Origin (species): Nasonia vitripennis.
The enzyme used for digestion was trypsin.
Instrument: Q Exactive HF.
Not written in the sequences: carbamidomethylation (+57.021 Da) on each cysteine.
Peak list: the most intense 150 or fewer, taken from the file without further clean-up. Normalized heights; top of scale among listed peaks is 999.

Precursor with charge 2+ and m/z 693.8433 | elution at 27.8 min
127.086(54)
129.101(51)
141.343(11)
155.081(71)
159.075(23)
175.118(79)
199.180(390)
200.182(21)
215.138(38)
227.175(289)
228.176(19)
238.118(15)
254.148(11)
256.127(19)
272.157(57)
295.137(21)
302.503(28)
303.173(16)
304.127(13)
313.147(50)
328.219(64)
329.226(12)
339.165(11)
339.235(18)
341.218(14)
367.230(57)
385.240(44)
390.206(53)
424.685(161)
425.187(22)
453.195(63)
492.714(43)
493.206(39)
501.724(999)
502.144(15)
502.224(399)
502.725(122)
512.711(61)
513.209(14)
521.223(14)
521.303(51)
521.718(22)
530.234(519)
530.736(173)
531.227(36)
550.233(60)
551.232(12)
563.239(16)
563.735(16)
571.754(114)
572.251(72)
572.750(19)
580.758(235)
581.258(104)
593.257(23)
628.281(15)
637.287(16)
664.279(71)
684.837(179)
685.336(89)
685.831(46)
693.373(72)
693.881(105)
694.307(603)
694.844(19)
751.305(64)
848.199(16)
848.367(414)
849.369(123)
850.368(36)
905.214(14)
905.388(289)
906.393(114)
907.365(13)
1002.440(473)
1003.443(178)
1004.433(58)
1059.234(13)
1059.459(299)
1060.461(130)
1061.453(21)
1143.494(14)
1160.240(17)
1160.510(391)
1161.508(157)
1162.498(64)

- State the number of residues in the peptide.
  13 amino acid residues.

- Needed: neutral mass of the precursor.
  Result 1385.672 Da; calc: (m/z − 1.00728) × 2.

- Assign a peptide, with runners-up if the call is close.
  LLTGPGPSNCSQR
How sure: 90%
Runners-up: ILTGPGPSNCSQR [10%]
I/L variants: identical fragment masses.

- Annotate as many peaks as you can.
  internal GP-28	127.086
internal GP	155.081
internal TG	159.075
y1	175.118
a2	199.180
a2 M+1	200.182
internal LT	215.138
b2	227.175
b2 M+1	228.176
internal TGP-18	238.118
internal LTG-18	254.148
internal TGP	256.127
internal LTG	272.157
y2	303.173
internal TGPG	313.147
b3	328.219
b3 M+1	329.226
internal PGPS	339.165
b4-18	367.230
b4	385.240
y3	390.206
y7^2	424.685
y7^2 M+1	425.187
y8^2	453.195
y9-18^2	492.714
y9-17^2	493.206
y9^2	501.724
y9^2 M+1	502.224
y9^2 M+2	502.725
y10-18^2	521.223
b6-18	521.303
y10-17^2	521.718
y10^2	530.234
y10^2 M+1	530.736
y4	550.233
y4 M+1	551.232
y11-18^2	571.754
y11-18^2 M+1	572.251
y11-18^2 M+2	572.750
y11^2	580.758
y11^2 M+1	581.258
y12^2	637.287
y5	664.279
precursor-18^2	684.837
precursor-18^2 M+1	685.336
y6	751.305
y7	848.367
y7 M+1	849.369
y7 M+2	850.368
y8	905.388
y8 M+1	906.393
y9	1002.440
y9 M+1	1003.443
y10	1059.459
y10 M+1	1060.461
y11-17	1143.494
y11	1160.510
y11 M+1	1161.508

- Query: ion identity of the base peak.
  The m/z 501.724 peak is y9^2, meaning the last 9 residues (PGPSNCSQR), charge 2+.

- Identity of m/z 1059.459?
  Assignment for m/z 1059.459: y10, i.e. the last 10 residues (GPGPSNCSQR), charge 1+.

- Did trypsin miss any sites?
  Zero missed sites.

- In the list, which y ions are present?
  y1, y2, y3, y4, y5, y6, y7, y8, y9, y10, y11 and y12.